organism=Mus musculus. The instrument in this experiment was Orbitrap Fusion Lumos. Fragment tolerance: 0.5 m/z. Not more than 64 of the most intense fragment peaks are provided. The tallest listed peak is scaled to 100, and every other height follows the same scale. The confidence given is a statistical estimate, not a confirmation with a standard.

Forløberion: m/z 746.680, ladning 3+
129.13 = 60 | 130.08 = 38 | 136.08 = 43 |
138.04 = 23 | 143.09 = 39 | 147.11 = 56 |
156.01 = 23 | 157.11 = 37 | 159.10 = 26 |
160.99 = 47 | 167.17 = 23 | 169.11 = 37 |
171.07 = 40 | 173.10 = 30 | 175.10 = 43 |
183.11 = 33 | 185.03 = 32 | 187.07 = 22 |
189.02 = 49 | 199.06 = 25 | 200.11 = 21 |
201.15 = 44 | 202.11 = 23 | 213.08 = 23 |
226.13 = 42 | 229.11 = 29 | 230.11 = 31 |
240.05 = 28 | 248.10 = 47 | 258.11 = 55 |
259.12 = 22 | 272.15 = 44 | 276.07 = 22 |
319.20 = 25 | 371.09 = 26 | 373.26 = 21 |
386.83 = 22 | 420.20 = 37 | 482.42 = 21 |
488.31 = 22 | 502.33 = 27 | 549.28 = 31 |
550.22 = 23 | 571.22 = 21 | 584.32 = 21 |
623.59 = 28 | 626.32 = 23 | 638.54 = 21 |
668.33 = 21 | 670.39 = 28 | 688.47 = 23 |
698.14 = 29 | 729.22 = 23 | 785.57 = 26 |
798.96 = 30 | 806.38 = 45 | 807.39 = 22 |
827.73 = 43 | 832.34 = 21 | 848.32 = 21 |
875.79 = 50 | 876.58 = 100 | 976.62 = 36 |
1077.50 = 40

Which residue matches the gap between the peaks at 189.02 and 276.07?
The step is 87.05; serine (S) has residue mass 87.03 and matches it.

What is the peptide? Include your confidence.
TSSNPGALS(ph)HETGLSGLETATK [probable, 90%] / TSSNPGALSHET(ph)GLSGLETATK [outside chance, 10%]
Same sequence; the site is what is uncertain.

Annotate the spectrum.
y(17)++ (876.58), y(1)-H2O (129.13), y(1) (147.11), b(3)-H2O (258.11), b(2) (189.02), a(2) (160.99), y(2) (248.10), y(8) (806.38), b(2)-H2O (171.07), y(11) (1077.50), y(4) (420.20), y(10) or y(20)-H3PO4++ (976.62), y(5) (549.28), y(16)-H3PO4++ (798.96), y(3) (319.20), y(8) isotope (807.39), b(3) (276.07), y(16)++ (848.32)